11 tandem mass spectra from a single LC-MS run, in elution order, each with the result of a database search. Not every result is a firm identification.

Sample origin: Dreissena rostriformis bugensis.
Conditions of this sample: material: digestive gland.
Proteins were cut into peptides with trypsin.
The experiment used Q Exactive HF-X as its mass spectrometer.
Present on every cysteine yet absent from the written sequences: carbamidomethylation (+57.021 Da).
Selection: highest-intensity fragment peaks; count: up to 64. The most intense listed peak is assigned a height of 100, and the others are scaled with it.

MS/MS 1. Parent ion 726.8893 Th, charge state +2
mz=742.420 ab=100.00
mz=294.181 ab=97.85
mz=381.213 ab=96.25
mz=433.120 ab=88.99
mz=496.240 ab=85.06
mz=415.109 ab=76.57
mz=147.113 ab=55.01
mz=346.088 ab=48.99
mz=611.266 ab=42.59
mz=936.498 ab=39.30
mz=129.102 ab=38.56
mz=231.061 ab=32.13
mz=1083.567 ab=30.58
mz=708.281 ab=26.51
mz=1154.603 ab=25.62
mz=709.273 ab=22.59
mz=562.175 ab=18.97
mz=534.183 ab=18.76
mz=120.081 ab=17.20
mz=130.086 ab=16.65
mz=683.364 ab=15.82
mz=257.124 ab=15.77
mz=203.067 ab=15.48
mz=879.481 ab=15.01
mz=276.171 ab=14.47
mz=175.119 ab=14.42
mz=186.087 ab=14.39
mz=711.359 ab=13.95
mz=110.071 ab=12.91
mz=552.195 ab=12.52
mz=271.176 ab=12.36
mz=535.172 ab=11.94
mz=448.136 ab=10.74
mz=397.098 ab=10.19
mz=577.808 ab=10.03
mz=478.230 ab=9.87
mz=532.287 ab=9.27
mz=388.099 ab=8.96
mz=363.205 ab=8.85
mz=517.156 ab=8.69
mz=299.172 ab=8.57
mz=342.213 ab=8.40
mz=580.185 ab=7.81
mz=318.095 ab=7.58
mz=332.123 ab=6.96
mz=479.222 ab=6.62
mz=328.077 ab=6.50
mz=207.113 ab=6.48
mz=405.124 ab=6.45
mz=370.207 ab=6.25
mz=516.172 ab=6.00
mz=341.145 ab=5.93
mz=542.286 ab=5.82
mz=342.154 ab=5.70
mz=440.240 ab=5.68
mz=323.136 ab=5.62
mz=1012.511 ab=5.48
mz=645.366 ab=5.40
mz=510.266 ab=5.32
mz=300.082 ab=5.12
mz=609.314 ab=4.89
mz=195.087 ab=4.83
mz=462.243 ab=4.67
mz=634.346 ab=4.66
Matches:
- GGAIAFGHPLGATGAR 99%
Modified residues: none | Formula: C64H101N21O18 | Cleavages seen: 9 of 15 | Observed mass: 1451.764 Da | Residues the ladder does not order: G1-A3, G11-A15
Fragment assignments:
y(8) 742.420
y(10) 936.498
y(11) 1083.567
y(12) 1154.603
immonium F 120.081
a(8) 683.364
y(9) 879.481
y(1) 175.119
b(3) 186.087
b(8) 711.359
immonium H 110.071
a(4) 271.176
y(12)++ 577.808
y(6) 532.287
y(8)-NH3++ 363.205
b(4) 299.172
a(5) 342.213
b(5) 370.207
y(11)++ 542.286
internal-FGH 342.154
y(9)++ 440.240
y(7) 645.366
y(13)++ 634.346

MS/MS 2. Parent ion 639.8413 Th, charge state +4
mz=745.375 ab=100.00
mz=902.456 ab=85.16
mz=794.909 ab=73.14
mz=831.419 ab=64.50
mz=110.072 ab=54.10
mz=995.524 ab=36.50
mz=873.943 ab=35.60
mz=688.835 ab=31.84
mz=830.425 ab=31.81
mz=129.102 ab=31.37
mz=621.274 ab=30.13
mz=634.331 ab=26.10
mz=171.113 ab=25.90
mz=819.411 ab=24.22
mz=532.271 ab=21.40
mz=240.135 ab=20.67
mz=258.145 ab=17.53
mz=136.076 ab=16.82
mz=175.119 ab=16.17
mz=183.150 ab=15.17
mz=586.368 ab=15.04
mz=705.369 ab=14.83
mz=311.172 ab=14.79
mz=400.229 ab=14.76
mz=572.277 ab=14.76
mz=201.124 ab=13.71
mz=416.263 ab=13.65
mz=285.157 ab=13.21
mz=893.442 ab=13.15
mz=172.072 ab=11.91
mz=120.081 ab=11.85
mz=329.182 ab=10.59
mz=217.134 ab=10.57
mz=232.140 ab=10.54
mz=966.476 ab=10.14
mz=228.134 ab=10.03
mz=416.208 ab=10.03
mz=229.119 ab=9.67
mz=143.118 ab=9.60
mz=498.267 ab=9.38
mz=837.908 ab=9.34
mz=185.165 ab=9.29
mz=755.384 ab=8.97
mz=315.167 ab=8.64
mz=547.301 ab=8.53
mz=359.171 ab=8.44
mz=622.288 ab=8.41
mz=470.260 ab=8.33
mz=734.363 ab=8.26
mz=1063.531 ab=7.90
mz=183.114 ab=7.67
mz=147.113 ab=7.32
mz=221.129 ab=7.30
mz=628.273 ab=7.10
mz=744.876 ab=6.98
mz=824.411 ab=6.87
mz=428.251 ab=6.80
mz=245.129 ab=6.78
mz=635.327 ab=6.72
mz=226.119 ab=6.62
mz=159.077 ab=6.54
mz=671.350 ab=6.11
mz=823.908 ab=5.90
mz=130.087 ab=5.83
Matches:
- LDINKVNIHGGAVSLGHPIGMSGNR 90%
Modified residues: none | Formula: C109H182N36O33S | Cleavages seen: 7 of 24 | Observed mass: 2555.336 Da | Residues the ladder does not order: L1-D2, I3-I8, G10-H17, G20-N24
Fragment assignments:
y(8) 831.419
immonium H 110.072
y(6) 621.274
y(1) 175.119
a(2) 201.124
y(8)++ 416.208
b(2) 229.119
y(16)++ 755.384
y(7)-NH3++ 359.171
y(7) 734.363
y(17)++ iso1 824.411
y(17)++ 823.908
Probably mixed in: LGSAVITREDECGLALGR (3+), giving b(2) 171.113, y(2) 232.140, b(3) 258.145, b(4) 329.182, y(4) 416.263, b(5) 428.251, y(6) 586.368

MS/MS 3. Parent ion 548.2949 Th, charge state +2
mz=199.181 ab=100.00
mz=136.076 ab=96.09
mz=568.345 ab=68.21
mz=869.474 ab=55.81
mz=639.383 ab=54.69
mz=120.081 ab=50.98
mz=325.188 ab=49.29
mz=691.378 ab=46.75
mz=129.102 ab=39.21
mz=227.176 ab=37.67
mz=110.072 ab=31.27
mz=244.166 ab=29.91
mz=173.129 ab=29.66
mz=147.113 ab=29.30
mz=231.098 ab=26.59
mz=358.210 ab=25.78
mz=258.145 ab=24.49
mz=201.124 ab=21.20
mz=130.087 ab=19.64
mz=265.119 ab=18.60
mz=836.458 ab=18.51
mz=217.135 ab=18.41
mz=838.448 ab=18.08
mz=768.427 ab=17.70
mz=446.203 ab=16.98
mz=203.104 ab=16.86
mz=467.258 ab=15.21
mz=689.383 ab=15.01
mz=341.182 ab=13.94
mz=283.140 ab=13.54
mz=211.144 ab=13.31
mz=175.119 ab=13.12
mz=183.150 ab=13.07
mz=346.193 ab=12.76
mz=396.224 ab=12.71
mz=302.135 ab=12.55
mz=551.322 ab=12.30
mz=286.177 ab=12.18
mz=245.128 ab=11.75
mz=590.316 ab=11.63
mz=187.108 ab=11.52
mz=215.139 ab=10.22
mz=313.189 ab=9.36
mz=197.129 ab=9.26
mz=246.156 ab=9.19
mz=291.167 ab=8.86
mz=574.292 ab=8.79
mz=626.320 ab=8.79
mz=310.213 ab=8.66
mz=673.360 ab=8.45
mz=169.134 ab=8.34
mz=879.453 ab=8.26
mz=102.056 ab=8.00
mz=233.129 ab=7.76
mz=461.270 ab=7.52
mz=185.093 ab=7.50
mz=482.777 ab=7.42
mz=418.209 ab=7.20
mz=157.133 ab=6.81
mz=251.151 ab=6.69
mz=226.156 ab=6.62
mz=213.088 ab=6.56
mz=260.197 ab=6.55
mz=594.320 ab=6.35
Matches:
- SGIFPANYVK 90%
Modified residues: none | Formula: C52H78N12O14 | Cleavages seen: 4 of 9 | From protein: Intersectin 1 (SH3 domain protein) (DPMN_052598, A0A9D4HPG9) | Observed mass: 1094.575 Da | Residues the ladder does not order: S1-I3, A6-V9
Fragment assignments:
immonium Y 136.076
immonium F 120.081
y(6) 691.378
y(1)-H2O 129.102
y(1) 147.113
b(3) 258.145
y(1)-NH3 130.087
y(7) 838.448
internal-PANY 446.203
internal-PAN 283.140
y(6)++ 346.193
y(5) 594.320

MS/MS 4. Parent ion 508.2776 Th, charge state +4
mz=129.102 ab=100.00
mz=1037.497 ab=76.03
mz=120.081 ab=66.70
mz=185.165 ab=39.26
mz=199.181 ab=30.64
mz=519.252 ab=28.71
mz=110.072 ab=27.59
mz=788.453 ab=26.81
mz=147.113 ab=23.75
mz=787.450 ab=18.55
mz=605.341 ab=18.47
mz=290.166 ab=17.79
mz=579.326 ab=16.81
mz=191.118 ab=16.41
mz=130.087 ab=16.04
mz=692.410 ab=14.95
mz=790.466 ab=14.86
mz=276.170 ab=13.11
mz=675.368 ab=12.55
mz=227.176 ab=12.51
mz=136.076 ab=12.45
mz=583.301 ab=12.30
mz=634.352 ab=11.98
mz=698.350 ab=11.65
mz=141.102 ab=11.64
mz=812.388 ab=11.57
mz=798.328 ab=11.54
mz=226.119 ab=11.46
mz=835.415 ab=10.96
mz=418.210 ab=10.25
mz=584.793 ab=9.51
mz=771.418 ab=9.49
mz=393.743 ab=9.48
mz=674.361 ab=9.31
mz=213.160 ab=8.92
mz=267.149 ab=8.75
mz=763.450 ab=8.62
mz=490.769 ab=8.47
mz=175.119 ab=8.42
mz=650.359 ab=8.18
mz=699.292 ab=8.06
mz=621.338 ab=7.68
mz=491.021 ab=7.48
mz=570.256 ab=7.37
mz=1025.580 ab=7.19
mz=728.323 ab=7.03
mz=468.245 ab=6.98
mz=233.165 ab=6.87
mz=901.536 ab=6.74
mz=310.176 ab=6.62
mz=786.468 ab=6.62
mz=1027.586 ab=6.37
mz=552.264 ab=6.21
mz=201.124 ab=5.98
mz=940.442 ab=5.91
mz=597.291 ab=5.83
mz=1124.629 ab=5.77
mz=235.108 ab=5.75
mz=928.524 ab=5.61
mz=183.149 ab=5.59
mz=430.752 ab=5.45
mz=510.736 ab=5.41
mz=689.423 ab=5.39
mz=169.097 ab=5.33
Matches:
- APIRPDIVSFVHFEM[Oxidation]KK 90%
Modified residues: oxidation on M15 | Formula: C94H148N24O24S | Cleavages seen: 7 of 16 | From protein: Large ribosomal subunit protein uL4 C-terminal domain-containing protein (DPMN_106586, A0A9D4QJX5) | Observed mass: 2029.081 Da | Residues the ladder does not order: A1-P2, I3-D6, S9-V11, F13-K16
Fragment assignments:
y(1)-H2O 129.102
immonium F 120.081
immonium H 110.072
y(1) 147.113
internal-PIRPD 579.326
y(1)-NH3 130.087
internal-PIRPDI 692.410
y(5)-CH4SO 634.352
y(5) 698.350
a(2) 141.102
y(6) 835.415
y(6)++ 418.210
y(9)++ 584.793
y(6)-CH4SO 771.418
b(7) 763.450
b(6) 650.359
y(15)+++ 621.338
b(2) 169.097

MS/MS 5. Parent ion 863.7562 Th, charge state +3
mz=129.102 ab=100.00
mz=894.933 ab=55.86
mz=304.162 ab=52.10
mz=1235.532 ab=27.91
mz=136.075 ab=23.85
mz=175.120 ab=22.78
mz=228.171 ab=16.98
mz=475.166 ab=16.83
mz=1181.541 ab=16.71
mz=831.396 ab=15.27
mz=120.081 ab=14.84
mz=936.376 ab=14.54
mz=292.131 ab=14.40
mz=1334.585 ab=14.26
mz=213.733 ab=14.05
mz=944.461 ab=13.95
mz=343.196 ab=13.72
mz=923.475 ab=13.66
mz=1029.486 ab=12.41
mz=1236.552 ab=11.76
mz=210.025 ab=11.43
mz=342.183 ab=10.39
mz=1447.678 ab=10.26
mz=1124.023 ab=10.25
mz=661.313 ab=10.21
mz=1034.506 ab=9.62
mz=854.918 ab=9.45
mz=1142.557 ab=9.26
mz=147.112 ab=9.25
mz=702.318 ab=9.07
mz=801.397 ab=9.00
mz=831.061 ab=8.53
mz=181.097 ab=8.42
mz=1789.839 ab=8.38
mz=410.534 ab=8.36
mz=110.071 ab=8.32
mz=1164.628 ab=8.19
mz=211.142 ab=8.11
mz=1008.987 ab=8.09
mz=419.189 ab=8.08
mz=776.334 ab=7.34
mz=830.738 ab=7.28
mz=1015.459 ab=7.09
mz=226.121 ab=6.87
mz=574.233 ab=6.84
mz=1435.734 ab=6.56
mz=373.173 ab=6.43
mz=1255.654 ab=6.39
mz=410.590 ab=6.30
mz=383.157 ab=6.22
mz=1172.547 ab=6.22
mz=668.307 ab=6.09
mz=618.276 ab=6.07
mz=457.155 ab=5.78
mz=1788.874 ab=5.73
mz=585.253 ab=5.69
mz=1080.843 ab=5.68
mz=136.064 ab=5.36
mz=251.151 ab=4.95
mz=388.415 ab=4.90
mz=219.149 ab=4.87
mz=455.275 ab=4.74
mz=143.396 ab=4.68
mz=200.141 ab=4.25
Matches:
- VKDTEEVPMILVGNKCDLEDER 99%
Modified residues: only the fixed ones | Formula: C108H181N29O40S2 | Cleavages seen: 15 of 21 | From protein: small monomeric GTPase (DPMN_121582, A0A9D4GQZ5) | Observed mass: 2588.247 Da | Residues the ladder does not order: V1-K2, T4-E5, P8-M9, G13-K15, L18-E19
Fragment assignments:
y(15)++ 894.933
y(2) 304.162
y(10) 1235.532
y(1) 175.120
b(2) 228.171
internal-DTEE 475.166
y(20)++ 1181.541
y(7) 936.376
y(11) 1334.585
y(16)++ 944.461
b(3) 343.196
b(9) 1029.486
internal-PMI 342.183
y(12) 1447.678
y(19)++ 1124.023
y(5) 661.313
b(10) 1142.557
b(6) 702.318
b(7) 801.397
b(2)-NH3 211.142
y(17)++ 1008.987
y(3) 419.189
y(6) 776.334
b(11) 1255.654
y(20)-H2O++ 1172.547
y(10)++ 618.276
y(15) 1788.874

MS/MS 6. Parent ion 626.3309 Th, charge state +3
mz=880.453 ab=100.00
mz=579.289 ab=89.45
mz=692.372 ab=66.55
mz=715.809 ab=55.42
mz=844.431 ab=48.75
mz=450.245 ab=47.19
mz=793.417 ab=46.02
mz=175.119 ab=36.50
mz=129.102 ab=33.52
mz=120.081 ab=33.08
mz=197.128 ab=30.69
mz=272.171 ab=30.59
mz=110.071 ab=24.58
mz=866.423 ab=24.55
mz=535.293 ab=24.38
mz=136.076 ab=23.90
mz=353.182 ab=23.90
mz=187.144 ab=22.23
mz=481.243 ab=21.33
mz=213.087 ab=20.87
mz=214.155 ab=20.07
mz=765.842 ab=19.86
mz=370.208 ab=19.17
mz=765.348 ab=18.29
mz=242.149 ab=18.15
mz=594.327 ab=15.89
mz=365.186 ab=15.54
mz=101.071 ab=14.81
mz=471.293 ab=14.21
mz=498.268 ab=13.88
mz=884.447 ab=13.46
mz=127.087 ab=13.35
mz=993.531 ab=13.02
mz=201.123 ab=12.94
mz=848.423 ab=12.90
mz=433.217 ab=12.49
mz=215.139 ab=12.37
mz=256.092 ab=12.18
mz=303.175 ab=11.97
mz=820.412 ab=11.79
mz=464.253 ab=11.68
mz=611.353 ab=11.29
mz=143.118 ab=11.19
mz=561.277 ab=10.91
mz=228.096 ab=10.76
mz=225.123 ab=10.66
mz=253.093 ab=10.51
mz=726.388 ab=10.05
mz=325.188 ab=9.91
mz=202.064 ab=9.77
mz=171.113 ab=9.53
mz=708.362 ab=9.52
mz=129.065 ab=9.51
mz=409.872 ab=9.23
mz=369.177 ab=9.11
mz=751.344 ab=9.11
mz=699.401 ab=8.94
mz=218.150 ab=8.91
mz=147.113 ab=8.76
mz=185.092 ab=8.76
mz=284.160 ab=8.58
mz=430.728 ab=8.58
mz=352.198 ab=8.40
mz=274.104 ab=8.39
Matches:
- QLQQIDGTLSTIEFQR 99%
Modified residues: none | Formula: C81H133N23O28 | Cleavages seen: 12 of 15 | From protein: Uncharacterized protein (DPMN_174094, A0A9D4E2U0) | Observed mass: 1875.971 Da | Residues the ladder does not order: Q1-L2, D6-T8
Fragment assignments:
y(7) 880.453
y(4) 579.289
y(5) 692.372
y(3) 450.245
y(6) 793.417
y(1) 175.119
immonium F 120.081
internal-TL-H2O 197.128
b(3)-NH3 353.182
internal-TL-CO 187.144
b(4)-NH3 481.243
a(2) 214.155
b(3) 370.208
b(2) 242.149
b(5)-NH3 594.327
a(1) 101.071
b(4) 498.268
b(8) 884.447
y(8) 993.531
internal-LS 201.123
y(3)-NH3 433.217
internal-TL 215.139
internal-DGT-H2O 256.092
y(2) 303.175
b(5) 611.353
y(4)-H2O 561.277
b(2)-NH3 225.123
b(6)-H2O 708.362
b(3)-H2O 352.198
internal-DGT 274.104

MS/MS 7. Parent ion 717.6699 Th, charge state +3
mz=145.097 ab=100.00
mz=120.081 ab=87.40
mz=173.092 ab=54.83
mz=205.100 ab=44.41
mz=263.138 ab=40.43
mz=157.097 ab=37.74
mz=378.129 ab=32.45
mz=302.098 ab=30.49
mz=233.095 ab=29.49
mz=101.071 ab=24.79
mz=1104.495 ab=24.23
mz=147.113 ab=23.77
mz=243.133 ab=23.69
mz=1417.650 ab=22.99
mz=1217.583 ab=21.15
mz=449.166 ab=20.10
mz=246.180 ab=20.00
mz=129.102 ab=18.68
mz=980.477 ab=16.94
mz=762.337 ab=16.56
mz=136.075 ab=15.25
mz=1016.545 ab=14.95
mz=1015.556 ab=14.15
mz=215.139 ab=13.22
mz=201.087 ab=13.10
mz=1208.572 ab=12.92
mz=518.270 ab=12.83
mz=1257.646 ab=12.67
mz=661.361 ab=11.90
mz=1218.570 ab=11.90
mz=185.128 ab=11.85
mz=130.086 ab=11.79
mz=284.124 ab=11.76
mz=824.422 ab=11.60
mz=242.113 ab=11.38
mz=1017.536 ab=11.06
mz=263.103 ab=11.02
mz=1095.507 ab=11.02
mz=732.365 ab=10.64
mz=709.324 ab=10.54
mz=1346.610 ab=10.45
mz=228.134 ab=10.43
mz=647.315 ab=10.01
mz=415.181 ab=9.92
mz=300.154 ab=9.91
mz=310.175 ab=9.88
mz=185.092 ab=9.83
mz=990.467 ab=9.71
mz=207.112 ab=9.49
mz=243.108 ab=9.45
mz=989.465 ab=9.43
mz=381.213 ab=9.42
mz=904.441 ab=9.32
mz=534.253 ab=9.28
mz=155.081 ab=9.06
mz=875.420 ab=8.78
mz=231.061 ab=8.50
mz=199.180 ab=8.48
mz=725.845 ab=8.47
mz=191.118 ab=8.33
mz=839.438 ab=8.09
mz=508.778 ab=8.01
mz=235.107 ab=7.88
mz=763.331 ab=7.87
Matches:
- TAFDDAIAELDNLDEHAYK 99%
Modified residues: none | Formula: C94H139N23O35 | Cleavages seen: 13 of 18 | From protein: 14-3-3 domain-containing protein (DPMN_062437, A0A9D4C8W1) | Observed mass: 2149.988 Da | Residues the ladder does not order: T1-A2, F3-I7
Fragment assignments:
a(2) 145.097
immonium F 120.081
b(2) 173.092
internal-FDD 378.129
internal-DDA 302.098
y(9) 1104.495
y(1) 147.113
internal-EL 243.133
y(12) 1417.650
y(10) 1217.583
internal-AFDD 449.166
y(1)-H2O 129.102
y(6) 762.337
immonium Y 136.075
internal-EL-CO 215.139
internal-AE 201.087
y(4) 518.270
internal-AI 185.128
y(1)-NH3 130.086
internal-FD 263.103
y(12)++ 709.324
y(11) 1346.610
internal-NL 228.134
y(5) 647.315
internal-DDAI 415.181
internal-DAI 300.154
y(2) 310.175
y(8) iso1 990.467
internal-AY-CO 207.112
y(8) 989.465
y(3) 381.213
b(2)-H2O 155.081
y(7) 875.420
internal-DD 231.061
internal-AY 235.107

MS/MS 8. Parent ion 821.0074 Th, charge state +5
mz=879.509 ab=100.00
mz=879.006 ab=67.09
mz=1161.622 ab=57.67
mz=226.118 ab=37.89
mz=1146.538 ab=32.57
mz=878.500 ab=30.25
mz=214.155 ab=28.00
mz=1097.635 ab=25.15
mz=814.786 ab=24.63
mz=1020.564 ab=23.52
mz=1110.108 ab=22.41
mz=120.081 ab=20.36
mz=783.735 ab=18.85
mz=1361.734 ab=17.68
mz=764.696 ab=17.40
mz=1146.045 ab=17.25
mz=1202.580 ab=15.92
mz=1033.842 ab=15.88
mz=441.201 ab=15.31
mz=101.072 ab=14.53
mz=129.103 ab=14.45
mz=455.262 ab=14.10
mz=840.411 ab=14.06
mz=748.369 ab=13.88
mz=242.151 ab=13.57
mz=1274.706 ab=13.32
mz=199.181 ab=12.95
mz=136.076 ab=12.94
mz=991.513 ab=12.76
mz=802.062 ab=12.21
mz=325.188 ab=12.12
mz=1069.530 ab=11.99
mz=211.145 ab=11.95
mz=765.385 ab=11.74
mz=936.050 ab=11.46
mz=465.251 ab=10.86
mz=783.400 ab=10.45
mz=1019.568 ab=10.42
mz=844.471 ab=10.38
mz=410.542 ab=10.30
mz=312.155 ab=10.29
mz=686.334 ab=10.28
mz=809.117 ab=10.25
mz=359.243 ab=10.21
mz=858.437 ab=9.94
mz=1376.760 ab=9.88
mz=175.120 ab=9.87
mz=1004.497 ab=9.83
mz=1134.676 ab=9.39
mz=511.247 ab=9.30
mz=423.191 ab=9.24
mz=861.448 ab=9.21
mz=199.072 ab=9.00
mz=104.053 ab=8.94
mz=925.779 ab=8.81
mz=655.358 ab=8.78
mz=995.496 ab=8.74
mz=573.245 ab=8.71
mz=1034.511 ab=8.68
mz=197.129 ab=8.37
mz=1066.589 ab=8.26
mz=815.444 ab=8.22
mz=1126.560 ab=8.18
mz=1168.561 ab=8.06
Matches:
- LLEMNLMSAPQVADAILGNQMFTHYDKAHIAQLCEK 60%
Observed mass: 4100.001 Da
Fragment assignments:
y(19)++ iso1 1146.538
immonium F 120.081
y(19)++ 1146.045
y(20)++ 1202.580
immonium Q 101.072
y(1)-H2O 129.103
y(6) 748.369
a(2) 199.181
immonium Y 136.076
y(20)+++ 802.062
y(9) 1069.530
y(7) 861.448
immonium M 104.053

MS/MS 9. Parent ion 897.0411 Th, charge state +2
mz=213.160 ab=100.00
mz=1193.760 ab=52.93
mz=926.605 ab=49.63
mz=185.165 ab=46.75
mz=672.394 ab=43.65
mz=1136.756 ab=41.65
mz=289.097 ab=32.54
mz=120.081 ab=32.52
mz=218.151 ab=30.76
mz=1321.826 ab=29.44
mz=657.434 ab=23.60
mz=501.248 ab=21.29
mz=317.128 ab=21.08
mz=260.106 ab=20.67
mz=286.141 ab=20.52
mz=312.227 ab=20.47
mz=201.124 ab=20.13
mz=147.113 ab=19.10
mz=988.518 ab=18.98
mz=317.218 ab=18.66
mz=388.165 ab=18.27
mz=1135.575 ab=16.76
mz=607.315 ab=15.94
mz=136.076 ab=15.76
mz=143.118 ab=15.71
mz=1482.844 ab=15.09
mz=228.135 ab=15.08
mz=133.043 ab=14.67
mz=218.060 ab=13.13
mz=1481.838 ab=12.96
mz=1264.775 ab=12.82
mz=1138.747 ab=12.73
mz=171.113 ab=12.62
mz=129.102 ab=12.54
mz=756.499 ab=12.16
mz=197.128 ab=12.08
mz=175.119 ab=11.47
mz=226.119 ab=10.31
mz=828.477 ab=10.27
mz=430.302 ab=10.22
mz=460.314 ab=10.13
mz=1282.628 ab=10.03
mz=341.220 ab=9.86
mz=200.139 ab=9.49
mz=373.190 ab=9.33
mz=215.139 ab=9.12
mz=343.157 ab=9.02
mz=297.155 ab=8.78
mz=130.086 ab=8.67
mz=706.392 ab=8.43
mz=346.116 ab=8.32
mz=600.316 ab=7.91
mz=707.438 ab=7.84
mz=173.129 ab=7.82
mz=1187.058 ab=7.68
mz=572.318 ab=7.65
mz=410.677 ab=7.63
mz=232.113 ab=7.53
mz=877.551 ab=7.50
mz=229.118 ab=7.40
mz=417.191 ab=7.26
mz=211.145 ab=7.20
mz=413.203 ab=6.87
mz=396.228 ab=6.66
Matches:
- VLVCGAGPIGLVNLLVAK 99%
Modified residues: only the fixed ones | Formula: C82H145N21O21S | Cleavages seen: 12 of 17 | From protein: Sorbitol dehydrogenase (DPMN_113037, A0A9D4KHG1) | Observed mass: 1792.068 Da | Residues the ladder does not order: V1-L2, G5-A6, P8-I9, G10-L11, N13-L14
Fragment assignments:
b(2) 213.160
y(12) 1193.760
y(9) 926.605
a(2) 185.165
y(11) 1136.756
internal-CGA 289.097
y(2) 218.151
y(14) 1321.826
y(6) 657.434
internal-VCG 317.128
internal-VC 260.106
b(3) 312.227
y(2)-NH3 201.124
y(1) 147.113
y(3) 317.218
internal-VCGA 388.165
internal-IG-CO 143.118
y(15) iso1 1482.844
internal-NL 228.135
immonium C(cam) 133.043
internal-CG 218.060
y(15) 1481.838
internal-IG 171.113
y(1)-H2O 129.102
y(7) 756.499
internal-AGP 226.119
y(4) 430.302
internal-NLL 341.220
y(2)-H2O 200.139
internal-LVC 373.190
y(1)-NH3 130.086
internal-CGAG 346.116
b(6) 600.316
a(6) 572.318
internal-VC-CO 232.113
internal-PI 211.145

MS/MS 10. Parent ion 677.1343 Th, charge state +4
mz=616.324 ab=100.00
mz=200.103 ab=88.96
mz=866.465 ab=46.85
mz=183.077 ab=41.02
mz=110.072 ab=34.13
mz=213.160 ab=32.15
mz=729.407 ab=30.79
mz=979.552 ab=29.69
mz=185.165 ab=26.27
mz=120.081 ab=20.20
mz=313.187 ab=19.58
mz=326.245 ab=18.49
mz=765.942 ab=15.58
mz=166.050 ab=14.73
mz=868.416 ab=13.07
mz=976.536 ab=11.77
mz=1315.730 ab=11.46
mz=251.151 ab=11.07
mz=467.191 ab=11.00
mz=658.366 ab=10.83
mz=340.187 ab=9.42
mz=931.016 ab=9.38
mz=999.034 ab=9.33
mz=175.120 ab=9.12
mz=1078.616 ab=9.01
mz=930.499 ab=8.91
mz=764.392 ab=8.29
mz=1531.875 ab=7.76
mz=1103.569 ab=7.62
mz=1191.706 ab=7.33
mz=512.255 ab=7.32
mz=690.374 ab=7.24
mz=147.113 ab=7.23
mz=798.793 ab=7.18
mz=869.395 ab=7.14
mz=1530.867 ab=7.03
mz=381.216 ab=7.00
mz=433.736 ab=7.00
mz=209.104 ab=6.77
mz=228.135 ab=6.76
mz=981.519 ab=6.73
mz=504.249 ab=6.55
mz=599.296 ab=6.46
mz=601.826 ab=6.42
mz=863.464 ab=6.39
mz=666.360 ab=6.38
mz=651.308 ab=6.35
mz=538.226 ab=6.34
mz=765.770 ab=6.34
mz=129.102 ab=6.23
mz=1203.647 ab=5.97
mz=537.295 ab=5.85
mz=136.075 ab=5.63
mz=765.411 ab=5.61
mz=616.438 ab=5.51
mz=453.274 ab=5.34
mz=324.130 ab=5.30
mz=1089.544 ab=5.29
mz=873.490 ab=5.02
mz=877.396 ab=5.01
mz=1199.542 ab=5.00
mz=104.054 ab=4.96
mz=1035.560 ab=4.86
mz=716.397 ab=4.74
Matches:
- AQLVIIAHDVDPLELVLHLPALCR 99%
Modified residues: only the fixed ones | Formula: C123H205N33O33S | Cleavages seen: 12 of 23 | From protein: 60S ribosomal protein L7a (DPMN_156138, A0A9D4J7A4) | Observed mass: 2704.508 Da | Residues the ladder does not order: A1-Q2, V4-A7, D9-D11, P12-E14, P20-C23
Fragment assignments:
y(5) 616.324
b(2) 200.103
y(7) 866.465
b(2)-NH3 183.077
immonium H 110.072
internal-LV 213.160
y(6) 729.407
y(8) 979.552
internal-LV-CO 185.165
b(3) 313.187
internal-LVI 326.245
y(13)++ 765.942
internal-LH 251.151
internal-HDVD 467.191
internal-PLE 340.187
y(17)++ 999.034
y(1) 175.120
y(9) 1078.616
y(16)++ 930.499
y(13) iso1 1531.875
y(10) 1191.706
y(13) 1530.867
y(7)++ 433.736
internal-AH 209.104
y(5)-NH3 599.296
y(17)+++ 666.360
internal-PLEL 453.274
internal-AHD 324.130

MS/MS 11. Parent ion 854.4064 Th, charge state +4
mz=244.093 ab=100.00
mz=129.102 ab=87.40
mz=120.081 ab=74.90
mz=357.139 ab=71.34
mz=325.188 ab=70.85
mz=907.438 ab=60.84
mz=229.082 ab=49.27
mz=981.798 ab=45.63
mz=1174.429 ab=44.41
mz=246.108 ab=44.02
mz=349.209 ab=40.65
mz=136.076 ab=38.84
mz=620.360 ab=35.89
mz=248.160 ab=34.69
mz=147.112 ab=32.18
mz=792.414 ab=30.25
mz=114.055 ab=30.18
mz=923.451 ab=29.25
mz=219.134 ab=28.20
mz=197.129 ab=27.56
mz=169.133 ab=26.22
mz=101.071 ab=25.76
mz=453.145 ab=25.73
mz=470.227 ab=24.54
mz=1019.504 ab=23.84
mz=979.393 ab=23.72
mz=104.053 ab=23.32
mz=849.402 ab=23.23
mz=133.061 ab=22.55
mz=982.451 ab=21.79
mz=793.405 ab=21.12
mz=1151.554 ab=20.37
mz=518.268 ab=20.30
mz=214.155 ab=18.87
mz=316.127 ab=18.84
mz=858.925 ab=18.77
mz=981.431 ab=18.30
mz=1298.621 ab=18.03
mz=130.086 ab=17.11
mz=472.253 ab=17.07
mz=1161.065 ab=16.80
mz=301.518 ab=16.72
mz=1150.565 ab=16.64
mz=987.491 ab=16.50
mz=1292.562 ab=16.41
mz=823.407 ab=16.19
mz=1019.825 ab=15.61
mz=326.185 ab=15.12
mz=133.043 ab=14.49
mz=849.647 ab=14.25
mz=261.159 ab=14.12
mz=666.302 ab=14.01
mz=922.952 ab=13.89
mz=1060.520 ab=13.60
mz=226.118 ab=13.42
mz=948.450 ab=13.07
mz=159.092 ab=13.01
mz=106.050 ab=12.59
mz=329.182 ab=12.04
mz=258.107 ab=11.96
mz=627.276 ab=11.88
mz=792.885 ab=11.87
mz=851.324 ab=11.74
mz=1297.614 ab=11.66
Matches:
- [Acetyl]-TDHLTDEQIAEFKEAFSLFDKDGDGTITTK 90%
Modified residues: acetylation on the N-terminus | Formula: C150H228N36O55 | Cleavages seen: 11 of 29 | From protein: Calmodulin-like protein 3 (DPMN_090576, A0A9D4KZZ8) | Observed mass: 3413.596 Da | Residues the ladder does not order: T1-E11, F12-K13, E14-L18, G23-D24, G25-I27
Fragment assignments:
y(1)-H2O 129.102
immonium F 120.081
y(9) 907.438
y(3) 349.209
y(6) 620.360
y(2) 248.160
y(1) 147.112
y(8) 792.414
y(17)++ iso1 923.451
immonium Q 101.071
y(21)-H2O++ 1151.554
y(10)++ 518.268
y(12) iso1 1298.621
y(1)-NH3 130.086
y(11) 1150.565
y(17)++ 922.952
y(19)++ 1060.520
internal-KEA 329.182
y(12) 1297.614